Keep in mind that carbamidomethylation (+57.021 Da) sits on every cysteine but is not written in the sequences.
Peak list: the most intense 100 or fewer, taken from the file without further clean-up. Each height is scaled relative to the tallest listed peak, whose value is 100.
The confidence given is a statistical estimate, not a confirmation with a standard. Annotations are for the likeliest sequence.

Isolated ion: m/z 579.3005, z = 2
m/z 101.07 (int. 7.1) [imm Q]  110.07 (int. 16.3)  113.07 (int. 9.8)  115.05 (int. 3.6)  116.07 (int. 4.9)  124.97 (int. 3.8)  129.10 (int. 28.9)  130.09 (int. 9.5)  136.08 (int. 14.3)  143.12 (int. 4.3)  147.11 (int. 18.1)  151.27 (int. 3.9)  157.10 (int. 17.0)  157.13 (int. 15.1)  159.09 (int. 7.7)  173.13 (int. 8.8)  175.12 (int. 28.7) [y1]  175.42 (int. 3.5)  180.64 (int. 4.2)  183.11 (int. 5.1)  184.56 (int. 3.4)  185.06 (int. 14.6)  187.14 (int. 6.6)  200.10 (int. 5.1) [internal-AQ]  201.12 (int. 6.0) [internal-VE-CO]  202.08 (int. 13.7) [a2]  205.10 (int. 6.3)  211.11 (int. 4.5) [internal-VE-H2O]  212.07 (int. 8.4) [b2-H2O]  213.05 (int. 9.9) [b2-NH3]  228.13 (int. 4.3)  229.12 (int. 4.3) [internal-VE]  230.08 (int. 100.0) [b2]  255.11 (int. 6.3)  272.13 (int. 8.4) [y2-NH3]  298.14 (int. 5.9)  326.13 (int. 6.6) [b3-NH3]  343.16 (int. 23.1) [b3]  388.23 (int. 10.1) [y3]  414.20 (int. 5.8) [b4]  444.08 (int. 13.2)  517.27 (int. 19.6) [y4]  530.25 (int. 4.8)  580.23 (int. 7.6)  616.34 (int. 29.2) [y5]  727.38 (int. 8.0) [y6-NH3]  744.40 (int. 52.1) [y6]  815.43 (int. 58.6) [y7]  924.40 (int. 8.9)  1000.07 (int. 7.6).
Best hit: DNLAQVEVNR, probability 99%
Modified residues: none
Theoretical neutral mass: 1156.5836 Da
Error: +2.4 ppm
Backbone bonds with an ion: 7 of 9
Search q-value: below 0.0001
Neutral mass: 1156.586 Da
Residues whose order the peaks leave open: D1-N2, V8-N9

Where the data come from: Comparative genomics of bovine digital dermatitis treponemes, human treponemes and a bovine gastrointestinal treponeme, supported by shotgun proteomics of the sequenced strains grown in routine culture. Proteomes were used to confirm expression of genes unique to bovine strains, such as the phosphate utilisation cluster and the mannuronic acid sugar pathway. Recorded for this sample: material: cell pellet. The proteins underwent trypsin digestion. The mass spectrometer was Q Exactive.